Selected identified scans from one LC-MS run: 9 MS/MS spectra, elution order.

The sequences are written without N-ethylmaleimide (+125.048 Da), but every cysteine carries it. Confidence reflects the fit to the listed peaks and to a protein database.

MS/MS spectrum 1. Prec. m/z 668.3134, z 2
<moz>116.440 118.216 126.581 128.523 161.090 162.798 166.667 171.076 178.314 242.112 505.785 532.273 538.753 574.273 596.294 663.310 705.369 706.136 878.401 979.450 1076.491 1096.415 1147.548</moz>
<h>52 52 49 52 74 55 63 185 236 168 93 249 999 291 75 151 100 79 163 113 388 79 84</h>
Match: STAPTSQMPSGGSK
ID confidence: probable
Modified residues: none | Calculated mass: 1334.6136 Da | Explained intensity: 74% | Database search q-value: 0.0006 | Neutral mass: 1334.612 Da | Order not shown by the fragments: S1-T2, S6-Q7, P9-K14
Peak annotations: 161.090 a(2), 171.076 b(2)-H2O, 242.112 b(3)-H2O, 532.273 y(6), 538.753 y(11)(2+), 574.273 y(12)(2+), 663.310 y(7), 878.401 y(9), 979.450 y(10), 1076.491 y(11), 1147.548 y(12)

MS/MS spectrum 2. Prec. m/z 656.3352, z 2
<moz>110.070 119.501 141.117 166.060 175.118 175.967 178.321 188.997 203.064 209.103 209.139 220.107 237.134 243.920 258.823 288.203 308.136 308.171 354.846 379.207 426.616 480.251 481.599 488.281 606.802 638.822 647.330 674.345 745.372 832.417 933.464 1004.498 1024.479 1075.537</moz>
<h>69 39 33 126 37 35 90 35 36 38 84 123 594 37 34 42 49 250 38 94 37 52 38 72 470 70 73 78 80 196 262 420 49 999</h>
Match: VHAATSAADAELR
ID confidence: secure
Modified residues: none | Calculated mass: 1310.6579 Da | Explained intensity: 83% | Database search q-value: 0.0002 | Neutral mass: 1310.656 Da | Order not shown by the fragments: A8-D9, A10-E11
Peak annotations: 110.070 immonium H, 175.118 y(1), 209.103 HA internal, 209.139 a(2), 237.134 b(2), 288.203 y(2), 308.171 b(3), 379.207 b(4), 480.251 b(5), 488.281 y(4), 606.802 y(12)(2+), 647.330 parent-H2O(2+), 674.345 y(6), 745.372 y(7), 832.417 y(8), 933.464 y(9), 1004.498 y(10), 1024.479 b(11), 1075.537 y(11)

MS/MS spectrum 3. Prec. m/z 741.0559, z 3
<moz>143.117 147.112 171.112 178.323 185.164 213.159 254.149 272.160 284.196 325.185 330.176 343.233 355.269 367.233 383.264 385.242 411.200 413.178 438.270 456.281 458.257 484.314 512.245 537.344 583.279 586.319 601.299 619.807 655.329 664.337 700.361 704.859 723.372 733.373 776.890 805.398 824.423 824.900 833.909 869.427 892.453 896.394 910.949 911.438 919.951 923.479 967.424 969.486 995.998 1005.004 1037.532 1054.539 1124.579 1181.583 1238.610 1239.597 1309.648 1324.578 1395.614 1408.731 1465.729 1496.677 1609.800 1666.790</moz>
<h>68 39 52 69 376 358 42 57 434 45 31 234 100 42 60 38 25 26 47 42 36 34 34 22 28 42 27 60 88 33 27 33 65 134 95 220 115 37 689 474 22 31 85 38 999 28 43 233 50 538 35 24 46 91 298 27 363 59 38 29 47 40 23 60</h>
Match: LVAVTAGGSGVAGGSNVTHQDPVK
ID confidence: secure
Modified residues: none | Calculated mass: 2220.1499 Da | Explained intensity: 90% | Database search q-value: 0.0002 | Protein match: BY PROTMAP: gi|472586906|gb|EMS24405.1| survival factor 1 [Rhodosporidium toruloides NP11] gi|647394915|emb|CDR36150.1| RHTO0S01e15368g1_1 [Rhodosporidium toruloides] (FGENESH: predicted gene_1.706, A0A0K3C8N7) | Species: Rhodotorula toruloides | Neutral mass: 2220.146 Da | Order not shown by the fragments: P22-V23
Peak annotations: 143.117 VA-CO internal, 147.112 y(1), 171.112 VA internal, 185.164 a(2), 213.159 b(2), 254.149 AVT-H2O internal, 272.160 AVT internal, 284.196 b(3), 343.233 y(3), 355.269 a(4), 383.264 b(4), 458.257 y(4), 484.314 b(5), 537.344 b(6)-H2O, 586.319 y(5), 619.807 y(12)(2+), 655.329 y(13)(2+), 704.859 y(14)(2+), 723.372 y(6), 733.373 y(15)(2+), 776.890 y(16)(2+), 805.398 y(17)(2+), 824.423 y(7), 824.900 y(18)-H2O(2+), 833.909 y(18)(2+), 869.427 y(19)(2+), 910.949 y(20)-H2O(2+), 911.438 y(20)-NH3(2+), 919.951 y(20)(2+), 923.479 y(8), 969.486 y(21)(2+), 995.998 y(22)-H2O(2+), 1005.004 y(22)(2+), 1037.532 y(9), 1054.539 y(23)(2+), 1124.579 y(10), 1181.583 y(11), 1238.610 y(12), 1309.648 y(13), 1408.731 y(14), 1465.729 y(15), 1609.800 y(17), 1666.790 y(18)

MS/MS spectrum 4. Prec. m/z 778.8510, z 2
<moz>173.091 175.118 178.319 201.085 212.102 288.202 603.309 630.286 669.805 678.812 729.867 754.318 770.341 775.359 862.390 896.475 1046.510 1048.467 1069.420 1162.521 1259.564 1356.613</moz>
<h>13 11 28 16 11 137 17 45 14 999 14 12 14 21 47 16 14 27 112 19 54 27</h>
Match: AEPPNWSGDEADLR
ID confidence: secure
Modified residues: none | Calculated mass: 1555.6903 Da | Explained intensity: 88% | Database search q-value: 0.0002 | Neutral mass: 1555.687 Da | Order not shown by the fragments: A1-E2, G8-D9, E10-D12
Peak annotations: 173.091 a(2), 175.118 y(1), 201.085 b(2), 212.102 PN internal, 288.202 y(2), 603.309 y(5), 630.286 y(11)(2+), 669.805 y(12)-H2O(2+), 678.812 y(12)(2+), 770.341 parent-NH3(2+), 775.359 y(7), 862.390 y(8), 1048.467 y(9), 1162.521 y(10), 1259.564 y(11), 1356.613 y(12)

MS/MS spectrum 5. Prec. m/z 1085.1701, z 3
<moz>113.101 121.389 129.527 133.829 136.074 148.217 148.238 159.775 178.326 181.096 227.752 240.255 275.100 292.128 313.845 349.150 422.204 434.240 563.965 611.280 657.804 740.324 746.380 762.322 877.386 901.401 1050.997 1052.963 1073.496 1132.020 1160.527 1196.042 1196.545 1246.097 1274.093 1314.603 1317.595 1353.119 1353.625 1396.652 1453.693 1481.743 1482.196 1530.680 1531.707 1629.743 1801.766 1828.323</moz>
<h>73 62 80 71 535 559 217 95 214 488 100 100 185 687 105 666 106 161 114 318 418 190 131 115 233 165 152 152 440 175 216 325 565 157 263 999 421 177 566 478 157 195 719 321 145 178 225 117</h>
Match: YQGLSASGVAGYQAVGDVSEPGSPVHEGSYER
ID confidence: secure
Modified residues: none | Calculated mass: 3252.4960 Da | Explained intensity: 64% | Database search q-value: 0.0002 | Neutral mass: 3252.488 Da | Order not shown by the fragments: Y1-Q2, G8-V9, A10-G11, Y12-A14, G16-D17, S19-E20, P21-G22, P24-V25, G28-R32
Peak annotations: 136.074 immonium Y, 275.100 b(2)-NH3, 292.128 b(2), 349.150 b(3), 611.280 y(5), 657.804 y(12)(2+), 740.324 y(6), 877.386 y(7), 901.401 y(17)(2+), 1073.496 y(9), 1132.020 y(21)(2+), 1160.527 y(10), 1196.042 y(23)(2+), 1196.545 y(23)(2+) M+1, 1274.093 y(25)(2+), 1314.603 y(12), 1317.595 y(26)(2+), 1353.119 y(27)(2+), 1353.625 b(14), 1396.652 y(28)(2+), 1530.680 y(14), 1629.743 y(15)

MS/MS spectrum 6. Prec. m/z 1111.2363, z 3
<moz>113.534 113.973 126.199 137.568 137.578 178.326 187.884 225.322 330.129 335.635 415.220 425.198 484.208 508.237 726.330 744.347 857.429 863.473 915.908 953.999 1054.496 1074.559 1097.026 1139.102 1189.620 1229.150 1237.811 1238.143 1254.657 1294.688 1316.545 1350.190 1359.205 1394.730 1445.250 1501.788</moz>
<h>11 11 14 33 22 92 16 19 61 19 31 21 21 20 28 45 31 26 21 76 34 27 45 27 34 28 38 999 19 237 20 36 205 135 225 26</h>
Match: EEAITAELPTEQLPAASTVDTSTPSVAPPRPR
ID confidence: probable
Modified residues: none | Calculated mass: 3330.6943 Da | Explained intensity: 82% | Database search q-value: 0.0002 | Neutral mass: 3330.687 Da | Order not shown by the fragments: E1-A3, Q12-L13, P14-R32
Peak annotations: 330.129 b(3), 415.220 EAIT internal, 425.198 b(4)-H2O, 726.330 b(7)-H2O, 744.347 b(7), 857.429 b(8), 953.999 y(19)(2+), 1074.559 y(21)(2+), 1139.102 y(22)(2+), 1189.620 y(23)(2+), 1229.150 y(24)-H2O(2+), 1238.143 y(24)(2+), 1294.688 y(25)(2+), 1350.190 y(26)-H2O(2+), 1359.205 y(26)(2+), 1394.730 y(27)(2+), 1445.250 y(28)(2+), 1501.788 y(29)(2+)

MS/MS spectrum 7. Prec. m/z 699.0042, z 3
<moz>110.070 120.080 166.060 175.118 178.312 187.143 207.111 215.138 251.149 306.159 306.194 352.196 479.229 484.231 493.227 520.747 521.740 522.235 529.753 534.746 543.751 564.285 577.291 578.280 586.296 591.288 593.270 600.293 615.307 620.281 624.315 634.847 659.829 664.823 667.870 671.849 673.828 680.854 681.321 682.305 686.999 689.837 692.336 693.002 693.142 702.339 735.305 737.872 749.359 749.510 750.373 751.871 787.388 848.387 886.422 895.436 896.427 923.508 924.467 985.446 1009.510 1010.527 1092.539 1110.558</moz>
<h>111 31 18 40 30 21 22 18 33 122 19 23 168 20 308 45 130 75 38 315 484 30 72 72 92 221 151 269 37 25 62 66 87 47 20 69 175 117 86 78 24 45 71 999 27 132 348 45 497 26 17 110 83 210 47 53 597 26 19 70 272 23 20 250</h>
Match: SFNRDDLHTLFGVASEMR
ID confidence: secure
Modified residues: none | Calculated mass: 2093.9953 Da | Explained intensity: 82% | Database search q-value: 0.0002 | Neutral mass: 2093.991 Da | Order not shown by the fragments: S1-D5, S15-E16
Peak annotations: 110.070 immonium H, 120.080 immonium F, 175.118 y(1), 187.143 TL-CO internal, 207.111 a(2), 215.138 TL internal, 251.149 LH internal, 306.159 y(2), 352.196 LHT internal, 493.227 b(8)(2+), 522.235 y(4), 534.746 b(9)-H2O(2+), 543.751 b(9)(2+), 591.288 b(10)-H2O(2+), 593.270 y(5), 600.293 b(10)(2+), 615.307 y(11)-H2O(2+), 620.281 b(5), 624.315 y(11)(2+), 664.823 b(11)-H2O(2+), 671.849 y(12)-H2O(2+), 673.828 b(11)(2+), 680.854 y(12)(2+), 692.336 y(6), 693.002 parent-H2O(3+), 702.339 b(12)(2+), 735.305 b(6), 749.359 y(7), 751.871 b(13)(2+), 787.388 b(14)(2+), 848.387 b(7), 886.422 b(16)-H2O(2+), 896.427 y(8), 985.446 b(8), 1009.510 y(9), 1092.539 y(10)-H2O, 1110.558 y(10)

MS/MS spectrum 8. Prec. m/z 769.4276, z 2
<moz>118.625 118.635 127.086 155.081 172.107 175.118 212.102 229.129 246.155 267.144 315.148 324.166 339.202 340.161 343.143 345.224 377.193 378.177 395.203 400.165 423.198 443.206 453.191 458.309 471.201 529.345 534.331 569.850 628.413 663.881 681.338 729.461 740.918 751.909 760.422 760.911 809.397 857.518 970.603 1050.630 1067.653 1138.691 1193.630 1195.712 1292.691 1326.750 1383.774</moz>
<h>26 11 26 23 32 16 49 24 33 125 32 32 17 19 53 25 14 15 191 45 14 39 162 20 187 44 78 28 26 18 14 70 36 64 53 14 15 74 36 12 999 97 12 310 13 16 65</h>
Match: GPGMGAPLQTVALVAR
ID confidence: secure
Modified residues: none | Calculated mass: 1536.8446 Da | Explained intensity: 84% | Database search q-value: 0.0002 | Neutral mass: 1536.841 Da | Order not shown by the fragments: none
Peak annotations: 127.086 a(2), 155.081 b(2), 175.118 y(1), 212.102 b(3), 229.129 y(2)-NH3, 246.155 y(2), 315.148 a(4), 339.202 PLQ internal, 343.143 b(4), 345.224 y(3), 400.165 b(5), 443.206 a(6), 453.191 b(6)-H2O, 458.309 y(4), 471.201 b(6), 529.345 y(5), 534.331 y(10)(2+), 569.850 y(11)(2+), 628.413 y(6), 663.881 y(13)(2+), 681.338 b(8), 729.461 y(7), 740.918 y(15)(2+), 760.422 parent-H2O(2+), 760.911 parent-NH3(2+), 809.397 b(9), 857.518 y(8), 970.603 y(9), 1050.630 y(10)-NH3, 1067.653 y(10), 1138.691 y(11), 1193.630 b(13), 1195.712 y(12), 1292.691 b(14), 1326.750 y(13), 1383.774 y(14)

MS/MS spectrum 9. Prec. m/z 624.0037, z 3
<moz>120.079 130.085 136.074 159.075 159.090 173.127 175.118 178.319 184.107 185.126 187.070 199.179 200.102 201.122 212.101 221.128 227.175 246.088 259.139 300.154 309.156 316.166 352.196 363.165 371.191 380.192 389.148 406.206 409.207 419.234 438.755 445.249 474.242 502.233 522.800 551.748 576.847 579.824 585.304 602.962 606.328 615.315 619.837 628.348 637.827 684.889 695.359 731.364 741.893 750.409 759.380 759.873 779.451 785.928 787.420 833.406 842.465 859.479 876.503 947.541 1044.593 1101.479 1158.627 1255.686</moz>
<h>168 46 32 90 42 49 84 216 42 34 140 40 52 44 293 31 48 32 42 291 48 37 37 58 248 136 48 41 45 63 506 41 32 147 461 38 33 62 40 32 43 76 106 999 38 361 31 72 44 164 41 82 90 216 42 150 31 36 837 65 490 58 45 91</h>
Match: DALAMLPNPAPPLHVGTR
ID confidence: secure
Modified residues: none | Calculated mass: 1868.9931 Da | Explained intensity: 77% | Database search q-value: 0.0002 | Neutral mass: 1868.989 Da | Order not shown by the fragments: D1-A2, P12-T17
Peak annotations: 159.075 a(2), 175.118 y(1), 184.107 PN-CO internal, 185.126 AL internal, 187.070 b(2), 212.101 PN internal, 259.139 y(2)-NH3, 300.154 b(3), 309.156 PNP internal, 316.166 LAM internal, 371.191 b(4), 380.192 PNPA internal, 438.755 y(8)(2+), 502.233 b(5), 522.800 y(10)(2+), 579.824 y(11)(2+), 615.315 b(6), 619.837 y(12)-NH3(2+), 628.348 y(12)(2+), 684.889 y(13)(2+), 741.893 y(14)-NH3(2+), 750.409 y(14)(2+), 779.451 y(7), 785.928 y(15)(2+), 842.465 y(16)(2+), 859.479 y(8)-NH3, 876.503 y(8), 947.541 y(9), 1044.593 y(10), 1158.627 y(11), 1255.686 y(12)

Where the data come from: Organisms in this study: Yarrowia lipolytica and Rhodotorula toruloides. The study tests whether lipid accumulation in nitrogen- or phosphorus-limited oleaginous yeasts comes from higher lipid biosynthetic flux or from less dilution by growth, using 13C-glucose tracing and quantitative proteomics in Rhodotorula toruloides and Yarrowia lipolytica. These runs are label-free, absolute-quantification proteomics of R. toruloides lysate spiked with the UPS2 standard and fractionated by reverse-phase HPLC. Sample conditions: strain: IFO0880; material: cells; method: label-free data-dependent acquisition, Orbitrap Fusion Lumos. The proteins had been digested by trypsin. Frag. method: HCD.